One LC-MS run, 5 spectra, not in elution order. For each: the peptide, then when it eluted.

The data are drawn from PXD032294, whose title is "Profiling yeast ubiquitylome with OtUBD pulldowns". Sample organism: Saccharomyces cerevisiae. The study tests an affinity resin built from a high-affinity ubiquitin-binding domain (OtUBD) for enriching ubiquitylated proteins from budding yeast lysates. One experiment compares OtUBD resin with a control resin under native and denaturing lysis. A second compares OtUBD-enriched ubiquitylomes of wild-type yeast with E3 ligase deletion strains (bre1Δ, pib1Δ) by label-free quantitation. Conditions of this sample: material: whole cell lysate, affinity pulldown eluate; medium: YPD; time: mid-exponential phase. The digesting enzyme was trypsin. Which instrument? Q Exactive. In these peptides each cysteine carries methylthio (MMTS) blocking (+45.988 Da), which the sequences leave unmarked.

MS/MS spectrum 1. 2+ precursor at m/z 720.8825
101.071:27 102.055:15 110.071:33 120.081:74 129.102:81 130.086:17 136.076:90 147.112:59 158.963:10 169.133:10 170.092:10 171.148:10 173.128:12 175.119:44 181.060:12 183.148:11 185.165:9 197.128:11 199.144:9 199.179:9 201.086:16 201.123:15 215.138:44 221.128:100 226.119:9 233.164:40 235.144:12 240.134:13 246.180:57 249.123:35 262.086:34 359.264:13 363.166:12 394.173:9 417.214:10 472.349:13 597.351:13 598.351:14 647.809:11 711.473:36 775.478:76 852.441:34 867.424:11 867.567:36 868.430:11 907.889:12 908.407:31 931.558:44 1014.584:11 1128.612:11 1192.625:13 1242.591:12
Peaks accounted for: 147.112: y1+ +K; 246.180: y2+ +V; 359.264: y3+ +I; 472.349: y4+ +L; 775.478: y7+ +GM[+15.9949]V; 931.558: y9+ +GV; 1192.625: y11+ +NM[+15.9949]; 249.123: b2+ +TF; 363.166: b3+ +N; 129.102: y1-H2O+; 130.086: y1-NH3+; 711.473: y7-CH4SO+; 867.567: y9-CH4SO+; 221.128: a2+; 417.214: int. GM[+15.9949]VL; 120.081: immonium F
Best candidate: TFNM[+15.9949]GVGM[+15.9949]VLIVK
Confidence in the match: firm
tR = 110.0 min

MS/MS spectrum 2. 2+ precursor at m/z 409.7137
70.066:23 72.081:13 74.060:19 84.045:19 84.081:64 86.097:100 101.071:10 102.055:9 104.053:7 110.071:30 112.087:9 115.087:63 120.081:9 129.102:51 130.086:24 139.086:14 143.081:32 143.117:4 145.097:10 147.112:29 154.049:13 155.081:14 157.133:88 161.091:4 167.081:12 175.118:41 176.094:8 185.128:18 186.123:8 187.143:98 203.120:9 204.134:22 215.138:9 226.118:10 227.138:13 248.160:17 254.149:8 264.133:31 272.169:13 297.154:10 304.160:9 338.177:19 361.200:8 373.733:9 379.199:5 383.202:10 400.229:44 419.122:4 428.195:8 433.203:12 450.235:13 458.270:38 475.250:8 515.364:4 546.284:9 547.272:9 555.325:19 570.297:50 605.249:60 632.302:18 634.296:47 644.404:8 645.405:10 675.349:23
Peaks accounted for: 175.118: y1+ +R; 400.229: y3+ +PQ; 634.296: y5+ +SM[+15.9949]; 185.128: b2+ +AI; 383.202: y3-NH3+; 570.297: y5-CH4SO+; 254.149: b3-H2O+; 157.133: a2+; 70.066: immonium P; 84.045: immonium Q-NH3; 86.097: immonium L/I; 101.071: immonium Q; 104.053: immonium M; 112.087: immonium R-NH3
Best candidate: AISM[+15.9949]PQR
Confidence in the match: firm
tR = 29.1 min

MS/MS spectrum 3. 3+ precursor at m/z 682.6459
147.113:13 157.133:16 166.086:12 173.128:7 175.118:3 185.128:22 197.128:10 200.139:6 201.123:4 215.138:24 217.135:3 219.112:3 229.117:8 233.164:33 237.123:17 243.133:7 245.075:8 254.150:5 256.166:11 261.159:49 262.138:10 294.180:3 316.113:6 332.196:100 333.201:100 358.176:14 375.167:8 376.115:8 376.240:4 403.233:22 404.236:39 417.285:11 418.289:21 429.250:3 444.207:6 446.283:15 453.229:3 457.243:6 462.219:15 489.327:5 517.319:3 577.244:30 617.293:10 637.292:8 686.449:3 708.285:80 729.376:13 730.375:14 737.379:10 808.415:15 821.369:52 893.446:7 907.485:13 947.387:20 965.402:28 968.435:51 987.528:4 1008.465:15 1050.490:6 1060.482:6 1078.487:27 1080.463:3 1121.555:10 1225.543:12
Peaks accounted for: 147.113: y1+ +K; 262.138: y2+ +D; 462.219: y4+ +EA; 577.244: y5+ +D; 708.285: y6+ +M; 821.369: y7+ +I; 968.435: y8+ +F; 729.376: b7+; 965.402: b9+ +CS; 1078.487: b10+ +L; 1225.543: b11+ +F; 444.207: y4-H2O+; 947.387: b9-H2O+; 1060.482: b10-H2O+; 1050.490: a10+; 316.113: int. DEA; 376.115: int. MDE
Best candidate: KVADLSDCSLFIMDEADK
Confidence in the match: firm
tR = 156.5 min

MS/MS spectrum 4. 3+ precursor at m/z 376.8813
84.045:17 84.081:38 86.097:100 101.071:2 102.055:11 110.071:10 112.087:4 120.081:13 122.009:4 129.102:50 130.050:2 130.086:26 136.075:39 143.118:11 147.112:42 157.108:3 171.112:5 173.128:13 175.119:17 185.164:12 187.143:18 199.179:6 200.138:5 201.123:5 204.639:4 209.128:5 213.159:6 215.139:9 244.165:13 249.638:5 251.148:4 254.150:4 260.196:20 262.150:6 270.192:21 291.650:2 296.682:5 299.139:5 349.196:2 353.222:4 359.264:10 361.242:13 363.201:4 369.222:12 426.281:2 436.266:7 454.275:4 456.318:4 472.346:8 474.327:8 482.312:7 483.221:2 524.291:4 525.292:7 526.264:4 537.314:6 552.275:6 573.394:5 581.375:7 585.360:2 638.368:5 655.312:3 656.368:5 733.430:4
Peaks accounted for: 147.112: y1+ +K; 260.196: y2+ +I; 361.242: y3+ +T; 474.327: y4+ +L; 200.138: b2+ +AK; 363.201: b3+ +Y; 526.264: b4+ +Y; 655.312: b5+ +E; 129.102: y1-H2O+; 130.086: y1-NH3+; 456.318: y4-H2O+; 585.360: y5-H2O+; 84.045: immonium E-H2O; 84.081: immonium K-NH3; 86.097: immonium L/I; 102.055: immonium E; 136.075: immonium Y
Best candidate: AKYYELTIK
Confidence in the match: firm
tR = 77.2 min

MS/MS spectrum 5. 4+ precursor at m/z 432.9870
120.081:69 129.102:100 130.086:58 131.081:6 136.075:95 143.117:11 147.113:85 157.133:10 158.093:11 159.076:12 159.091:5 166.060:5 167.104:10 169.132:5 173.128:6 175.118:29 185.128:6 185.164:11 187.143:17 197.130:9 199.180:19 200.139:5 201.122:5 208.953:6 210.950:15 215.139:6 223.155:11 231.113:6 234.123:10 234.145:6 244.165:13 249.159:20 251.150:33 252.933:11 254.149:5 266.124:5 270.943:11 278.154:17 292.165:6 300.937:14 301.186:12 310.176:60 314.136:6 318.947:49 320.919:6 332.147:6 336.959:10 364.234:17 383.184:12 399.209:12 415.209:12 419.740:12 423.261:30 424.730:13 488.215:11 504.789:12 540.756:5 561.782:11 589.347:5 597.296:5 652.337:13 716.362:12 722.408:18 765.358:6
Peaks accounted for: 147.113: y1+ +K; 310.176: y2+ +Y; 423.261: y3+ +L; 722.408: y6+ +DAI; 504.789: y9++ +GTK; 364.234: b3+ +LLH; 561.782: b10++; 597.296: b11++ +A; 129.102: y1-H2O+; 130.086: y1-NH3+; 292.165: y2-H2O+; 199.180: a2+; 136.075: immonium Y
Best candidate: LLHQNDGTKDAILYK
Confidence in the match: firm
tR = 63.3 min